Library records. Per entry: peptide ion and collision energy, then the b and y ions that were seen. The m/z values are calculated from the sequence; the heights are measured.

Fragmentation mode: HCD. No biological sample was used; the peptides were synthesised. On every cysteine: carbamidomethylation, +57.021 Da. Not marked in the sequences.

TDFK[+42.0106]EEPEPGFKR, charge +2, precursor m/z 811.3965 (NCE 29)
175.119 = 900 [y1],
217.082 = 800 [b2],
303.214 = 400 [y2],
364.150 = 500 [b3],
507.304 = 200 [y4],
534.256 = 1600 [b4],
604.357 = 4800 [y5],
629.825 = 1500 [y10++],
663.298 = 1300 [b5],
703.359 = 3799 [y11++],
733.399 = 300 [y6],
760.873 = 500 [y12++],
792.341 = 1000 [b6],
830.452 = 10000 [y7],
959.495 = 3999 [y8],
1018.436 = 400 [b8],
1088.537 = 5200 [y9],
1258.643 = 1000 [y10],
1405.711 = 300 [y11]

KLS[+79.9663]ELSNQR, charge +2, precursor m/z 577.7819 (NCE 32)
175.119 = 2370 [y1],
242.186 = 9743 [b2],
417.220 = 921 [y3],
504.252 = 5922 [y4],
617.337 = 6186 [y5],
746.379 = 10000 [y6],
913.378 = 2500 [y7]

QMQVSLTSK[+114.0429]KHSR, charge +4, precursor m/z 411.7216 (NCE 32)
175.119 = 1700 [y1],
200.109 = 300 [y3++],
260.106 = 1400 [b2],
262.151 = 2500 [y2],
319.846 = 300 [y7+++],
357.540 = 100 [y8+++],
385.225 = 1500 [y5++],
386.551 = 300 [y9+++],
388.165 = 2100 [b3],
399.210 = 4700 [y3],
428.741 = 4700 [y6++],
479.265 = 10000 [y7++],
487.233 = 900 [b4],
527.305 = 4299 [y4],
535.807 = 2900 [y8++],
574.265 = 500 [b5],
579.323 = 3301 [y9++],
628.857 = 500 [y10++],
769.443 = 1000 [y5],
856.475 = 1300 [y6],
957.522 = 1100 [y7]

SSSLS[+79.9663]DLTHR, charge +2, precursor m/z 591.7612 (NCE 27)
175.071 = 5801 [b2],
175.119 = 6899 [y1],
262.103 = 2600 [b3],
312.178 = 3999 [y2],
375.187 = 1000 [b4],
404.671 = 900 [y6++],
413.226 = 7202 [y3],
461.213 = 1400 [y7++],
504.729 = 10000 [y8++],
526.310 = 5698 [y4],
548.245 = 4800 [y9++],
641.337 = 4399 [y5],
657.213 = 600 [b6],
808.335 = 8301 [y6],
921.419 = 1801 [y7],
1008.451 = 3799 [y8]